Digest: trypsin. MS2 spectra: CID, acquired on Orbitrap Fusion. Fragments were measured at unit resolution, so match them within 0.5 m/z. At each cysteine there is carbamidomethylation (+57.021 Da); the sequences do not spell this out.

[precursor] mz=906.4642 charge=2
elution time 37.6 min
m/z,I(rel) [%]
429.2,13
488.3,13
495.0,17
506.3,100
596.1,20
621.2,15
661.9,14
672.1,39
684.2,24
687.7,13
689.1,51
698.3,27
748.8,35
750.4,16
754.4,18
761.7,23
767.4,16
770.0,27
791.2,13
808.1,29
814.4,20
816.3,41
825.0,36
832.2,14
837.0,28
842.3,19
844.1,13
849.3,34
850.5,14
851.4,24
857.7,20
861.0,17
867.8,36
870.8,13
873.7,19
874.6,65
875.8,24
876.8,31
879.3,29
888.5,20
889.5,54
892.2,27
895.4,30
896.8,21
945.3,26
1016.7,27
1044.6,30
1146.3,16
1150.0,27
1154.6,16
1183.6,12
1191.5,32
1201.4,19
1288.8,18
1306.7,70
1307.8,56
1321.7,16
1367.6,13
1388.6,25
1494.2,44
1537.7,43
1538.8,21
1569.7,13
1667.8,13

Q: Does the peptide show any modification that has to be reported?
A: No modification to report.

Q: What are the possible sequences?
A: SRTQLTEEVFDCAKK, probability 99%

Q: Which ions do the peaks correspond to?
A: 506.3 [y4]; 621.2 [y5]; 687.7 [b6]; 816.3 [b7]; 1044.6 [b9]; 1191.5 [b10]; 1306.7 [b11]; 1537.7 [b13]; 488.3 [y4-H2O]; 750.4 [y6-H2O]; 1321.7 [y11-H2O]; 1307.8 [b11 isotope]; 1538.8 [b13 isotope]

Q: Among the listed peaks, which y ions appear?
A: y4 and y5.

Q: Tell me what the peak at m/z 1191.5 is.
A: m/z 1191.5 is assigned as b10, that is, the first 10 residues (SRTQLTEEVF), charge 1+.

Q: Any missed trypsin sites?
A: 2: after R2 and K14.

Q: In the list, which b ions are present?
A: b6, b7, b9, b10, b11 and b13.